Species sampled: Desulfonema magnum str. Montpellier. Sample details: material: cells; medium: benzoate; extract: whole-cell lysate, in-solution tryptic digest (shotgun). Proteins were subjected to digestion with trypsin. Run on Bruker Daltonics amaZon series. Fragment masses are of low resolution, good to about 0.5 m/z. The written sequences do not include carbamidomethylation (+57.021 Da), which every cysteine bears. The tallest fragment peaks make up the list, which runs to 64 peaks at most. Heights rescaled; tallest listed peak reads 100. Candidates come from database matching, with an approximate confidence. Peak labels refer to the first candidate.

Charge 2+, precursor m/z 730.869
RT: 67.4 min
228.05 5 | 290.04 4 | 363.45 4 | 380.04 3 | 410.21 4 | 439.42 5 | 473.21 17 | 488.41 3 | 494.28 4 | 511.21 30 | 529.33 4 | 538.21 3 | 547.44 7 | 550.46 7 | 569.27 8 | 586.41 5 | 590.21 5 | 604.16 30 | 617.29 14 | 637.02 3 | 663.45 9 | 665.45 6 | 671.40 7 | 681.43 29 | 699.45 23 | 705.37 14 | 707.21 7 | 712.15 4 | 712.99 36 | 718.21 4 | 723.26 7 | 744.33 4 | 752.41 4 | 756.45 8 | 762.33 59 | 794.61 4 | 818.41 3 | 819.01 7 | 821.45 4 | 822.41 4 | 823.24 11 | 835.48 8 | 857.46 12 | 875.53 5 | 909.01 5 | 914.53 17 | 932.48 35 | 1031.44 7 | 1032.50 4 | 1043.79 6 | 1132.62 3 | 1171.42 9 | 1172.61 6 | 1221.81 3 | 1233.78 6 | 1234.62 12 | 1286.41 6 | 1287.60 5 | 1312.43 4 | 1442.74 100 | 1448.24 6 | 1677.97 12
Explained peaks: 290.04 = y2 +DR; 547.44 = y4 +EQ; 604.16 = y5 +G; 705.37 = y6 +T; 762.33 = y7 +G; 875.53 = y8 +I; 932.48 = y9 +G; 1031.44 = y10 +V; 1132.62 = y11 +T; 1233.78 = y12 +T; 617.29 = y12^2+; 228.05 = b2 +NL; 529.33 = b5 +TTV; 586.41 = b6 +G; 699.45 = b7 +I; 756.45 = b8 +G; 857.46 = b9 +T; 914.53 = b10 +G; 1171.42 = b12 +EQ; 744.33 = y7-H2O; 511.21 = b5-H2O; 569.27 = b6-NH3; 681.43 = b7-H2O; 671.40 = a7; 1032.50 = y10 13C; 1172.61 = b12 13C
Peptide: NLTTVGIGTGEQDR
Confidence: firm, 99%
Alternative assignments: n/a
Chemical formula: C59H101N19O24; Calculated mass: 1459.7267 Da; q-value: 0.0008; Protein: Bifunctional purine biosynthesis protein dimain-containing protein (dnm_008580, A0A975GKT1); Location: 292-305; Protein's organism: Desulfonema magnum